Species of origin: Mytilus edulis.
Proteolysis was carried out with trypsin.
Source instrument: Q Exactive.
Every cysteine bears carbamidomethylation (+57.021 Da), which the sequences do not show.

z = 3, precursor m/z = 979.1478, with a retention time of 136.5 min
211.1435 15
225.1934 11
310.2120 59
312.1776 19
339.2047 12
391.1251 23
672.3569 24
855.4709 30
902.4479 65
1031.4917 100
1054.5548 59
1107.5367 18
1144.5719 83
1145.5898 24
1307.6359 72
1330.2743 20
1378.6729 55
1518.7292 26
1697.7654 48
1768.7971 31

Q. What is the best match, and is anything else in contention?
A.
1. LPVIVDM(+15.99)AAQIADGM(+15.99)AYLETENFVHR | 0.99

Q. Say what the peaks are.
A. y2 312.1776 | y5 672.3569 | y7 902.4479 | y8 1031.4917 | y9 1144.5719 | y10 1307.6359 | y11 1378.6729 | y14 1697.7654 | y15 1768.7971 | b2 211.1435 | b3 310.2120 | b8 855.4709 | b10 1054.5548 | y13-CH4SO 1518.7292 | int ADGM(+15.99) 391.1251

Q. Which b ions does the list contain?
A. b2, b3, b8 and b10.

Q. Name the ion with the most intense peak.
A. For m/z 1031.4917, the assignment is y8: the last 8 residues (ETENFVHR), charge 1+.

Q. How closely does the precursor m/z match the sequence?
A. Using the theoretical m/z of 979.1491, one obtains an error of -1.4 ppm.

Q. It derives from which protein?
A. Tyrosine-protein kinase (MEDL_53516, A0A8S3U615), residues 332 to 357.